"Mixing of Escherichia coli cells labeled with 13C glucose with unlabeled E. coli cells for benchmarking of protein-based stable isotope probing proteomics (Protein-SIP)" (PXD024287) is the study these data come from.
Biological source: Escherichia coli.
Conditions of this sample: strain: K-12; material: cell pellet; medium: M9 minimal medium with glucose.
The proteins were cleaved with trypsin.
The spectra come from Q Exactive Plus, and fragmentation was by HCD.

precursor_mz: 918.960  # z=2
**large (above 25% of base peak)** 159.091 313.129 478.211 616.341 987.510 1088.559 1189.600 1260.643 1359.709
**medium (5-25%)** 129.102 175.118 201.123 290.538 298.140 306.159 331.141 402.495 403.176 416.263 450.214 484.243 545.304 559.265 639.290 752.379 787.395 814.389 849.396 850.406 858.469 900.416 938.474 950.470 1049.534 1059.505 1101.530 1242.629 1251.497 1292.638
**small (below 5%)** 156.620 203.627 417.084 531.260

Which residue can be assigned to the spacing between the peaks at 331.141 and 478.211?
The peaks are 147.070 apart, matching phenylalanine (F) with residue mass 147.068.

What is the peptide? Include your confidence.
GSWFVATTEELAELQR (99%)

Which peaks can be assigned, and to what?
175.118 [y1]; 416.263 [y3]; 545.304 [y4]; 616.341 [y5]; 858.469 [y7]; 987.510 [y8]; 1088.559 [y9]; 1189.600 [y10]; 1260.643 [y11]; 1359.709 [y12]; 331.141 [b3]; 478.211 [b4]; 850.406 [b8]; 1242.629 [y11-H2O]; 313.129 [b3-H2O]; 559.265 [b5-H2O]; 450.214 [a4]; 159.091 [imm(W)]

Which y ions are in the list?
y1, y3, y4, y5, y7, y8, y9, y10, y11 and y12.

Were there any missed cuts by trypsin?
None present.